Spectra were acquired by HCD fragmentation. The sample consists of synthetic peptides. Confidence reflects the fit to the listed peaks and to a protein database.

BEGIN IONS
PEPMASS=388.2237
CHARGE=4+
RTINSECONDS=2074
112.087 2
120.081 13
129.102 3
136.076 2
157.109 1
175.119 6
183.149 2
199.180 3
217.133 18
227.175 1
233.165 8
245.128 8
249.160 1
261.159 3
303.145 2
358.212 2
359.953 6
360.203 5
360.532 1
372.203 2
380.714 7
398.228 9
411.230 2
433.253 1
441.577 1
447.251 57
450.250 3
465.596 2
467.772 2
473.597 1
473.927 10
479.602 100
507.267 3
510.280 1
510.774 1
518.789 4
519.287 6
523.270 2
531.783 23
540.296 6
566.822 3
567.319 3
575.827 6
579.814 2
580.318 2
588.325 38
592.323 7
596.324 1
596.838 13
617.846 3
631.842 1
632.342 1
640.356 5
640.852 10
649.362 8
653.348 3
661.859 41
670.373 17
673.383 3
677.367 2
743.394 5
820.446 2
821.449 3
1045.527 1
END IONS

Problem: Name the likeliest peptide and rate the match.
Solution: LPFLYRPRFNAR
P(correct): 0.99

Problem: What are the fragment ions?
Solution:
mz,ion
112.087,Imm-R-NH3
120.081,Imm-F
136.076,Imm-Y
157.109,y1-H2O
175.119,y1
183.149,a2
217.133,int PF-CO
233.165,int FL-CO
245.128,int PF
261.159,int FL
358.212,b3
359.953,y11 4+
360.203,y3
360.532,y8 3+
372.203,y6-NH3 2+
380.714,y6 2+
398.228,y9 3+
433.253,int LYR
447.251,y10 3+
450.250,y7-NH3 2+
479.602,y11 3+
507.267,y4
531.783,y8-NH3 2+
540.296,y8 2+
588.325,y9-NH3 2+
596.838,y9 2+
661.859,y10-NH3 2+
670.373,y10 2+
743.394,y6-NH3